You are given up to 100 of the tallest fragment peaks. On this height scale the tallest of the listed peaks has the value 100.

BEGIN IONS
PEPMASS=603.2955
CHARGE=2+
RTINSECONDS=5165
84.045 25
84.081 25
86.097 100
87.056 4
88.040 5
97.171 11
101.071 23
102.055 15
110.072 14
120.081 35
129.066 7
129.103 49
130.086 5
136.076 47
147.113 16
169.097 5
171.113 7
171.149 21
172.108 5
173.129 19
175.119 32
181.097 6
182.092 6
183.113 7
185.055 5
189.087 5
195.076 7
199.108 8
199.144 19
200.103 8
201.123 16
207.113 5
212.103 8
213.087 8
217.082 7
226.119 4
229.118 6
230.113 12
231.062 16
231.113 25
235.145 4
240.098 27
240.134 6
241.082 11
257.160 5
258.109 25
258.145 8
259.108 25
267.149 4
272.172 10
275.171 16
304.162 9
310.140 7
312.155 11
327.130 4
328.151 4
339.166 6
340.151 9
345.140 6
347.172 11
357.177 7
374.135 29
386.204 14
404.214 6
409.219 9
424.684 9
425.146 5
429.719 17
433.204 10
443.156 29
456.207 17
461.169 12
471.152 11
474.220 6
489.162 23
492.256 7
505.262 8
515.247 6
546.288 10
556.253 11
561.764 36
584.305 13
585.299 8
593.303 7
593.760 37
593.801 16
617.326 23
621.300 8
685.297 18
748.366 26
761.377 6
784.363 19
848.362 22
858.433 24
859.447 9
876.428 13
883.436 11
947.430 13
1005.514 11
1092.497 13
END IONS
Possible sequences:
1. LSEQMALEER	very high
Mods: none
Chemical formula: C49H84N14O19S
Calculated mass: 1204.5758 Da
Explained intensity: 25%
Cleavages seen: 9 of 9
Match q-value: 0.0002
Residues the ladder does not order: none
Peaks accounted for: imm(E-18) at 84.045; imm(L/I) at 86.097; imm(Q) at 101.071; imm(E) at 102.055; a2 at 173.129; y1 at 175.119; b2-18 at 183.113; b2 at 201.123; y2 at 304.162; b3-18 at 312.155; int. SEQ-18 at 327.130; int. SEQ at 345.140; y3 at 433.204; y4 at 546.288; y5 at 617.326; y6 at 748.366; y7 at 876.428; y9 at 1092.497

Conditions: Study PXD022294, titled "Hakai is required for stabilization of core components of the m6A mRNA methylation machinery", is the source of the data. The biological material was derived from Drosophila melanogaster. Experimental condition: strain: S2R+; material: cells; genotype: control knockdown (lacZ dsRNA). Cleaved with trypsin. The peptide ions were fragmented by HCD; the mass spectrometer was Q Exactive Plus.